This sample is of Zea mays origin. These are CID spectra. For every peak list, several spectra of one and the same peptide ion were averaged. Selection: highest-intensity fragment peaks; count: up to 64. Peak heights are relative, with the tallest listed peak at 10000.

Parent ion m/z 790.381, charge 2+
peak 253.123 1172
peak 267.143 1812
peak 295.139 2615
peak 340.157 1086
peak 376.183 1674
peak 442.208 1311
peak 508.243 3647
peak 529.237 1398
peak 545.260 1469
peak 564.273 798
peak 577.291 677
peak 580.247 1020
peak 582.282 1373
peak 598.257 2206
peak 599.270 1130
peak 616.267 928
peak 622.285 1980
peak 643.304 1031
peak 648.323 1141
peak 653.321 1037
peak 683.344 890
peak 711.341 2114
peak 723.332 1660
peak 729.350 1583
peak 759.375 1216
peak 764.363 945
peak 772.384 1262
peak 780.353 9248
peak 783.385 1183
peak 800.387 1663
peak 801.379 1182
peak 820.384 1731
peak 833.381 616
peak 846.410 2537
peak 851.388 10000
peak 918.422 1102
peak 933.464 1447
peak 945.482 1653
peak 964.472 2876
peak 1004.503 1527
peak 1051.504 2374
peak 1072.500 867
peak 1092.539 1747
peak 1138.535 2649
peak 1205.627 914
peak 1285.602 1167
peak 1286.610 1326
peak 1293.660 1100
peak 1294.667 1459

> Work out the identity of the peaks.
253.12 (y2 +PH), 340.16 (y3 +S), 508.24 (y5 +PA), 622.29 (y6 +N), 723.33 (y7 +T), 780.35 (y8 +G), 851.39 (y9 +A), 964.47 (y10 +L), 1051.50 (y11 +S), 1138.54 (y12 +S), 1285.60 (y13 +F), 643.30 (y13^2+), 295.14 (b2 +FF), 442.21 (b3 +F), 529.24 (b4 +S), 616.27 (b5 +S), 729.35 (b6 +L), 800.39 (b7 +A), 1072.50 (b10 +GTN), 833.38 (y9-H2O), 598.26 (b5-H2O), 711.34 (b6-H2O), 267.14 (a2), 772.38 (a7), 599.27 (b5-H2O M+1), 801.38 (b7 M+1), 1286.61 (y13 M+1)

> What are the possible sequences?
FFFSSLAGTNPASPH (99%)

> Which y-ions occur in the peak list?
y2, y3, y5, y6, y7, y8, y9, y10, y11, y12 and y13.

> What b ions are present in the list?
b2, b3, b4, b5, b6, b7 and b10.

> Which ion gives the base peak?
The peak at m/z 851.388 belongs to y9, i.e. the last 9 residues (AGTNPASPH), charge 1+.

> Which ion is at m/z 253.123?
Assignment for m/z 253.123: y2, i.e. the last 2 residues (PH), charge 1+.